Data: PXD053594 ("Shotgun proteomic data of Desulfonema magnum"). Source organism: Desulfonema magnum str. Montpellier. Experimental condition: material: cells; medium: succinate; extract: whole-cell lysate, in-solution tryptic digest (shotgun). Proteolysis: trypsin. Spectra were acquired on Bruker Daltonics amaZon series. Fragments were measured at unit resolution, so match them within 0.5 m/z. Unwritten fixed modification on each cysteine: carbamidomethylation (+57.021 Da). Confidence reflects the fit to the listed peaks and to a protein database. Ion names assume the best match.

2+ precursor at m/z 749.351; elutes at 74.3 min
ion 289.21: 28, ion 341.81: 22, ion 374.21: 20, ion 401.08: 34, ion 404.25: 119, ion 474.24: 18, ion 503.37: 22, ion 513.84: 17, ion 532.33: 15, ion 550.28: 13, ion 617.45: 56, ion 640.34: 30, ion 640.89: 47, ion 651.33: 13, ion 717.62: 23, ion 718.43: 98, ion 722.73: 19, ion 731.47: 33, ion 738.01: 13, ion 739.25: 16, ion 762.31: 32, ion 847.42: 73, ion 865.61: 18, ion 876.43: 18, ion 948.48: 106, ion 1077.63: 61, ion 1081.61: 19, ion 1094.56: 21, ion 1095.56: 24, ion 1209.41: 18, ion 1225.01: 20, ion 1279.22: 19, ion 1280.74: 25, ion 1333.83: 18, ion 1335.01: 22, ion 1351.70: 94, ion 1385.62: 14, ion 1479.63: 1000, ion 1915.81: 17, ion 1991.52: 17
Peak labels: 289.21 y(3)+ +AAK; 404.25 y(4)+ +D; 503.37 y(5)+ +V; 718.43 y(7)+ +NT; 847.42 y(8)+ +E; 948.48 y(9)+ +T; 640.34 y(12)++ +SLM; 550.28 b(5)+; 651.33 b(6)+ +T; 1094.56 b(10)+; 1280.74 b(12)+ +DA; 1351.70 b(13)+ +A; 532.33 b(5)-H2O+; 762.31 b(7)-H2O+; 876.43 b(8)-H2O+; 1077.63 b(10)-NH3+
Peptide candidates:
- SMSLMTENTVDAAK | 99%
Chemical formula: C60H104N16O24S2
Explained intensity: 34%
Bond coverage: 9 of 13